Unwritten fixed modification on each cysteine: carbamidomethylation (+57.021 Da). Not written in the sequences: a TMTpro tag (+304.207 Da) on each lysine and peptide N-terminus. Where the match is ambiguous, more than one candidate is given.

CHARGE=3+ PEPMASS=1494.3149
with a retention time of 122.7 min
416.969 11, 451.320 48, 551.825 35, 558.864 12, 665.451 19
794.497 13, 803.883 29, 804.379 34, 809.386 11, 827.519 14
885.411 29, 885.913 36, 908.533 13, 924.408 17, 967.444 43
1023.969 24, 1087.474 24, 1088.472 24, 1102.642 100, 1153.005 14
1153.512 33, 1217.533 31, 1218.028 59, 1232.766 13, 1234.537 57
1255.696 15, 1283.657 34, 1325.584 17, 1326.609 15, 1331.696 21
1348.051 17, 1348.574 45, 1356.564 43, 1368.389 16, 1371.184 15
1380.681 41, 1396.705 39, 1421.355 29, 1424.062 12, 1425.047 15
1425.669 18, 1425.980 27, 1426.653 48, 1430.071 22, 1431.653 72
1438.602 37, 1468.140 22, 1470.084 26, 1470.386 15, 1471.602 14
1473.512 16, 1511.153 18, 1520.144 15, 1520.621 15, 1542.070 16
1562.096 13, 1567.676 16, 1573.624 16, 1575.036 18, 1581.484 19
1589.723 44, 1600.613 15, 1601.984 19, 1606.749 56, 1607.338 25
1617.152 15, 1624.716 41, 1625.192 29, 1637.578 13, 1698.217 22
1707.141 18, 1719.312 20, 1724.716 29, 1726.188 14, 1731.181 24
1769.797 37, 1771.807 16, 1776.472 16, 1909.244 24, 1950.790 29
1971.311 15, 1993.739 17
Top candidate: NM(+15.99)DQDYFNIQDDEVEEENYYYCT(+79.97)PPNETIK (0.75) or NM(+15.99)DQDYFNIQDDEVEEENYYY(+79.97)CTPPNETIK (0.25)
The peaks do not settle the modification site.
Observed mass: 4479.923 Da
Annotated peaks for the leading candidate: {"y(1)": 451.320, "y(7)(2+)": 551.825, "y(3)": 665.451, "y(4)": 794.497, "y(10)(2+)": 803.883, "y(10)(2+) M+1": 804.379, "b(4)": 809.386, "y(11)(2+)": 885.411, "y(11)(2+) M+1": 885.913, "y(5)": 908.533, "b(5)": 924.408, "y(13)(2+)": 1023.969, "b(6)": 1087.474, "y(14)(2+)": 1088.472, "y(7)": 1102.642, "y(15)(2+)": 1153.005, "y(15)(2+) M+1": 1153.512, "y(16)(2+)": 1217.533, "y(16)(2+) M+1": 1218.028, "b(7)": 1234.537, "y(8)": 1283.657, "b(8)": 1348.574, "y(9)-18": 1425.669, "y(9)-17": 1426.653, "b(10)": 1589.723, "y(10)": 1606.749, "y(11)": 1769.797}

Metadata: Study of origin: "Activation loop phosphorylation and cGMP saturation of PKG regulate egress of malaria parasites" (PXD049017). Sampled organism(s): Plasmodium falciparum 3D7. Sample details: strain: 3D7; material: schizonts; treatment: compound 2 for 2 h then washout for 15 min; extract: phosphopeptides (SMOAC TiO2 and Fe-NTA), high pH reversed-phase fraction; tmt mix: PKG-GFP control, pkg T695A and pkg T695E lines (rapamycin treated), 3 biological x 2 technical replicates; fraction: 4. For digestion, trypsin was used. Instrument = Orbitrap Eclipse; fragmentation = CID.